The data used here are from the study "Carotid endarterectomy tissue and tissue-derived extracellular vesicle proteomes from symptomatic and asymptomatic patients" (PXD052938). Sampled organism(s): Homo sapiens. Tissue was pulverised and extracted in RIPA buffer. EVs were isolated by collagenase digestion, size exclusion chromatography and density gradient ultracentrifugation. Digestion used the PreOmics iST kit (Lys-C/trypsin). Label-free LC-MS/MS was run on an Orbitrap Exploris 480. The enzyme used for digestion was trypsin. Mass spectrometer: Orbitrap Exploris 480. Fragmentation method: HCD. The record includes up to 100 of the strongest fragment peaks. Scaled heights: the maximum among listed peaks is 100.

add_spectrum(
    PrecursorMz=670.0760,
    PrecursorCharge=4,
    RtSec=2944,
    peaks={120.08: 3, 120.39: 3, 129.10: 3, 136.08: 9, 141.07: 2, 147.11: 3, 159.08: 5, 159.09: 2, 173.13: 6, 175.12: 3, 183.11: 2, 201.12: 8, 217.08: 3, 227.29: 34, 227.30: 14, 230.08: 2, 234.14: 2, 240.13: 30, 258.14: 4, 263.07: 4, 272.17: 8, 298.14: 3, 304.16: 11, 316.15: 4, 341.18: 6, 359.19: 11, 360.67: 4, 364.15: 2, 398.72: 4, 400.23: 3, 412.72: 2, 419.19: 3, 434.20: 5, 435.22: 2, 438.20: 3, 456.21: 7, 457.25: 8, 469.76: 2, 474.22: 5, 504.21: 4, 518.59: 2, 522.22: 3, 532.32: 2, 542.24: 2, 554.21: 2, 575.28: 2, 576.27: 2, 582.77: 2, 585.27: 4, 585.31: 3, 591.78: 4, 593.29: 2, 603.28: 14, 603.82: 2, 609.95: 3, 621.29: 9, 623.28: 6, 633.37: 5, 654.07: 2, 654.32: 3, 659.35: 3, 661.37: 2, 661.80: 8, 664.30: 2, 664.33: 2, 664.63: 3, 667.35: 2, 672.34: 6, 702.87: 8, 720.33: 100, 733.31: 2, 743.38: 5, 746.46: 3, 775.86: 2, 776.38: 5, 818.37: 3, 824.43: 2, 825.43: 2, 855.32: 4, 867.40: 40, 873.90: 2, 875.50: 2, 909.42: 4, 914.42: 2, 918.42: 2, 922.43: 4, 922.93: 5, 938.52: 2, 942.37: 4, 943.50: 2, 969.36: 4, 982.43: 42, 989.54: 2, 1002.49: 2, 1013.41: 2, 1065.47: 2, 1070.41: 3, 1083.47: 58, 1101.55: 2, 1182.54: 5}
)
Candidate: NDP[+15.9949]GHHIIEDMW[+3.9949]LGVTVASQGPAGR, outside chance, 25% or NDPGHHIIEDM[+15.9949]W[+3.9949]LGVTVASQGPAGR, outside chance, 15%
Neutral mass: 2676.275 Da
Fragment assignments (first sequence): 159.09 imm. W, 175.12 y1, 230.08 b2, 400.23 y4, 412.72 y9-H2O 2+, 457.25 y5, 585.31 y6, 672.34 y7, 733.31 b12 2+, 743.38 y8, 818.37 b14 2+, 824.43 y9-H2O, 825.43 y9-H2O isotope, 909.42 b16-H2O 2+, 918.42 b16 2+, 943.50 y10